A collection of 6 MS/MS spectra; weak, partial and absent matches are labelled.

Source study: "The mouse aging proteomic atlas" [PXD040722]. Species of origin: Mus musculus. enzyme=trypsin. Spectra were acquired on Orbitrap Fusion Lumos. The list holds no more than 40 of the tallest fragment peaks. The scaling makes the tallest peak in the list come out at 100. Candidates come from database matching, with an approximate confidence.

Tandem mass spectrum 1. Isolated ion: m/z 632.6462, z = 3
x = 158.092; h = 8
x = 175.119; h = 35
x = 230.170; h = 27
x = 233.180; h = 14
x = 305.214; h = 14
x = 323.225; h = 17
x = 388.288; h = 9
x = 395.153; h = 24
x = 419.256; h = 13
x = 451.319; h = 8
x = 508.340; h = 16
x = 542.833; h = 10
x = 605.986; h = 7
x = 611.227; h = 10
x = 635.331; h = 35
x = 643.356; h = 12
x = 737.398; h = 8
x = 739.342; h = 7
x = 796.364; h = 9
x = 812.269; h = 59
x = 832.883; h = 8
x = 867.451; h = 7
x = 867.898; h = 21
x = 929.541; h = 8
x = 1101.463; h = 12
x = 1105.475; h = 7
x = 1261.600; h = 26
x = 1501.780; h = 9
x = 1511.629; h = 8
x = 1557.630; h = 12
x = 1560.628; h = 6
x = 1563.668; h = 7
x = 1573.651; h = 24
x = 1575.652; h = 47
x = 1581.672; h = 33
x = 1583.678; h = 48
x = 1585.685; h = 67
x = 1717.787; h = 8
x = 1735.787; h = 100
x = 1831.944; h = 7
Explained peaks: 158.092 -> y1-NH3 | 175.119 -> y1 | 305.214 -> tag ion | 395.153 -> y3 | 419.256 -> b1 | 611.227 -> y5 | 635.331 -> b3 | 643.356 -> b5^2+ | 739.342 -> y9^2+ | 812.269 -> y6-NH3 | 867.451 -> int(TDK[+304.2071]W[+31.9898]) | 1261.600 -> y7 | 1501.780 -> b7
Possible peptides:
- [+304.2071]-NTDK[+304.2071]W[+31.9898]SEC[+45.9877]AR (0.40)

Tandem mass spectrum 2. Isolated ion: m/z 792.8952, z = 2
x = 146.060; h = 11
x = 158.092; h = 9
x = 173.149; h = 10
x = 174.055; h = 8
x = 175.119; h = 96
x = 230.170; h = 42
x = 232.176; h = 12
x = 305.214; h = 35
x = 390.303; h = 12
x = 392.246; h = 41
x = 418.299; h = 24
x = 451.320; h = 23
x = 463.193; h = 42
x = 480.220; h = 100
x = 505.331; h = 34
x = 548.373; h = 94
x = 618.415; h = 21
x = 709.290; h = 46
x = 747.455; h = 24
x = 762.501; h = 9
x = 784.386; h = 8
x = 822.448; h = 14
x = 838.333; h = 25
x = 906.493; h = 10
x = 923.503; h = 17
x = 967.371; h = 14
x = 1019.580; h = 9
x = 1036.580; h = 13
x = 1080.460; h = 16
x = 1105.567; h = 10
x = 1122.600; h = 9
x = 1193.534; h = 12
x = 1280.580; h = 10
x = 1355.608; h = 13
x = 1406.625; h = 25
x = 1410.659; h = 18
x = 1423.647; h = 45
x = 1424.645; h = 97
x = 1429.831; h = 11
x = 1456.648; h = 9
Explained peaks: 158.092 -> y1-NH3 | 175.119 -> y1 | 305.214 -> tag ion | 392.246 -> b1 | 463.193 -> y3-NH3 | 480.220 -> y3 | 505.331 -> b2 | 618.415 -> b3 | 709.290 -> y6 | 747.455 -> b4 | 784.386 -> precursor-NH3^2+ | 838.333 -> y7 | 967.371 -> y8 | 1080.460 -> y9 | 1105.567 -> b8 | 1193.534 -> y10 | 1410.659 -> b10
Possible peptides:
- [+304.2071]-SLIEEGGDW[+3.9949]DR (0.90)
Chemical formula: C61[13C]7H106N16[15N]2O25
Mass error: +0.4 ppm
Intensity explained: 51%

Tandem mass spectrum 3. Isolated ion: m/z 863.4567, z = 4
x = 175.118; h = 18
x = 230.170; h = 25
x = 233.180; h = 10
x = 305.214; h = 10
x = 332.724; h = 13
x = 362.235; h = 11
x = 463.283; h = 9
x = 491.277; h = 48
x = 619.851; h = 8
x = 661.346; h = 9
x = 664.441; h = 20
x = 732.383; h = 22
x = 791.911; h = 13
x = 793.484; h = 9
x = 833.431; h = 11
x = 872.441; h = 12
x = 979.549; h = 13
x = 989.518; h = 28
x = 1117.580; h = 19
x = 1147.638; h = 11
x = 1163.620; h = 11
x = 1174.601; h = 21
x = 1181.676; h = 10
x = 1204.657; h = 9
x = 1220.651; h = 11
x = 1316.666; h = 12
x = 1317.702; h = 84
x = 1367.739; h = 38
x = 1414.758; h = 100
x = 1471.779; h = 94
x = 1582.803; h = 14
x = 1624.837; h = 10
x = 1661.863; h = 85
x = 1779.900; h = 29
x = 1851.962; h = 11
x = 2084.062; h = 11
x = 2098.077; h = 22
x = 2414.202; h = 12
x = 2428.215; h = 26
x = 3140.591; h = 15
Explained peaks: 175.118 -> y1 | 305.214 -> tag ion | 332.724 -> y3^2+ | 362.235 -> b1 | 463.283 -> a2 | 491.277 -> b2 | 619.851 -> b7^2+ | 664.441 -> y3 | 732.383 -> b9-NH3^2+ | 791.911 -> y13-NH3^2+ | 793.484 -> y4 | 979.549 -> y6 | 1163.620 -> y8 | 1181.676 -> b6 | 1220.651 -> y9 | 1317.702 -> y10 | 1367.739 -> b8 | 1414.758 -> y11 | 1471.779 -> y12 | 1582.803 -> y13-NH3 | 1624.837 -> b11 | 1851.962 -> b14 | 2084.062 -> y19
Possible peptides:
- [+304.2071]-GESGNK[+304.2071]GEP[+15.9949]GSVGAQGPPGPSGEEGK[+304.2071]R (0.70)

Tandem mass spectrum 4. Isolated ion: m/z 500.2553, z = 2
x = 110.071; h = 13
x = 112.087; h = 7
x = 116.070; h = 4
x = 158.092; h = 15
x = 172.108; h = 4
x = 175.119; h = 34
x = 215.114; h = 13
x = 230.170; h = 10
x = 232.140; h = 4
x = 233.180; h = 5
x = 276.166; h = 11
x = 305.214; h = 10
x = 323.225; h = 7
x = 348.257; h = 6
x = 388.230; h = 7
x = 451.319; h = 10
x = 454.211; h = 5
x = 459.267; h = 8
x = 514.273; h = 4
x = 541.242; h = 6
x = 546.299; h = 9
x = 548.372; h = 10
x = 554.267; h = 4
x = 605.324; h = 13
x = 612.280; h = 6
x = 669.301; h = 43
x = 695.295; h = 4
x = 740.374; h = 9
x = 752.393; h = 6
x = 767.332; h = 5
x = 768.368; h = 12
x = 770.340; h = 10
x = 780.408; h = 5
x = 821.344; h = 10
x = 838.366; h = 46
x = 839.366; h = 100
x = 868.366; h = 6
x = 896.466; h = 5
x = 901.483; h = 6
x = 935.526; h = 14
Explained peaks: 112.087 -> imm. R-NH3 | 158.092 -> y1-NH3 | 175.119 -> y1 | 215.114 -> y2-NH3 | 232.140 -> y2 | 305.214 -> tag ion | 388.230 -> y4 | 454.211 -> b1 | 459.267 -> y5 | 541.242 -> b2 | 546.299 -> y6 | 612.280 -> b3 | 669.301 -> b4 | 740.374 -> a5 | 768.368 -> b5
Possible peptides:
- [+304.2071]-C[+45.9877]SAGVGR (0.90)

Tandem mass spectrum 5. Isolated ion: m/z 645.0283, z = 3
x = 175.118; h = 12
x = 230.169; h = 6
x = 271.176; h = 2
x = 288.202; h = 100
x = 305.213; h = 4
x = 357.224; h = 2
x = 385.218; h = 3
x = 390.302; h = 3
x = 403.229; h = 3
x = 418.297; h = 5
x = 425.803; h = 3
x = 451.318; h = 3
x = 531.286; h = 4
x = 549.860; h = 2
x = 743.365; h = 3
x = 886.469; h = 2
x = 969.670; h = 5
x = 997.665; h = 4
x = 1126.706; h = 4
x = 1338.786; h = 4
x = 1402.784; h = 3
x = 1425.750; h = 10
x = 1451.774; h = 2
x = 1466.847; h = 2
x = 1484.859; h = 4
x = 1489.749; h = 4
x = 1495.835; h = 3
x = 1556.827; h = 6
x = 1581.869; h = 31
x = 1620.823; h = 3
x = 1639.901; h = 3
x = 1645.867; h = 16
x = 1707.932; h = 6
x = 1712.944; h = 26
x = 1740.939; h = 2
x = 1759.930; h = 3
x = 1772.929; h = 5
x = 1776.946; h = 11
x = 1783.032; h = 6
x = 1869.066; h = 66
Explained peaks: 175.118 -> y1 | 271.176 -> y2-NH3 | 288.202 -> y2 | 305.213 -> tag ion | 385.218 -> y3-H2O | 390.302 -> a1 | 403.229 -> y3 | 418.297 -> b1 | 425.803 -> b2^2+ | 531.286 -> y4 | 743.365 -> y6-CH4SO | 969.670 -> a3 | 997.665 -> b3 | 1126.706 -> b4 | 1338.786 -> b6-CH4SO | 1402.784 -> b6 | 1451.774 -> y9-CH4SO | 1466.847 -> b7-CH4SO | 1581.869 -> b8-CH4SO | 1645.867 -> b8 | 1740.939 -> b9-H2O
Possible peptides:
- [+304.2071]-IK[+304.2071]FEM[+15.9949]EQN[+0.9840]LR (0.99)
Chemical formula: C73[13C]14H143N17[15N]4O25S
Mass error: -0.3 ppm
Intensity explained: 56%

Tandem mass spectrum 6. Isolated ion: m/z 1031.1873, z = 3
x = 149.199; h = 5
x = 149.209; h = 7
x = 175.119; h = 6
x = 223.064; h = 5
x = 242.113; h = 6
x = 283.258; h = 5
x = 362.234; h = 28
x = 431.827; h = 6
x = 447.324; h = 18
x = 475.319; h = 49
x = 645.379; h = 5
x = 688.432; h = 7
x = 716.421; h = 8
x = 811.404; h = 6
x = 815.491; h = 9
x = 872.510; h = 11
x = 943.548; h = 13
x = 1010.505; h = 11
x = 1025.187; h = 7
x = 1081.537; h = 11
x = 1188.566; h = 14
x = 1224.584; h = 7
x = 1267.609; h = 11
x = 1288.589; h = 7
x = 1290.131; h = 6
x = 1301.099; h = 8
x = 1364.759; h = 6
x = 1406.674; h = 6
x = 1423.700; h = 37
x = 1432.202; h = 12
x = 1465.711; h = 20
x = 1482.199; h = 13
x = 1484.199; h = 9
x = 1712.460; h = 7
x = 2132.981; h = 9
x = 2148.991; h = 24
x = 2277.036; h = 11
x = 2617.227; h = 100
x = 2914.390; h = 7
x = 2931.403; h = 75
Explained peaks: 175.119 -> y1 | 242.113 -> int(P[+15.9949]GA) | 362.234 -> b1 | 447.324 -> a2 | 475.319 -> b2 | 645.379 -> b4 | 688.432 -> a5 | 716.421 -> b5 | 811.404 -> y9 | 815.491 -> b6 | 872.510 -> b7 | 943.548 -> b8 | 1010.505 -> y12 | 1025.187 -> precursor-H2O^3+ | 1081.537 -> y13 | 1188.566 -> y28^2+ | 1267.609 -> y15 | 1290.131 -> b28^2+ | 1406.674 -> y16-NH3 | 1423.700 -> y16 | 2148.991 -> y25 | 2277.036 -> y27 | 2617.227 -> y31
Possible peptides:
- [+304.2071]-GIP[+15.9949]GAVGAP[+15.9949]GPAGASGDRGEAGAAGPSGP[+15.9949]AGPR (0.15)
- [+304.2071]-GIP[+15.9949]GAVGAP[+15.9949]GPAGASGDRGEAGAAGPSGPAGP[+15.9949]R (0.15)
- [+304.2071]-GIP[+15.9949]GAVGAP[+15.9949]GPAGASGDRGEAGAAGP[+15.9949]SGPAGPR (0.05)
The peaks do not settle the modification site.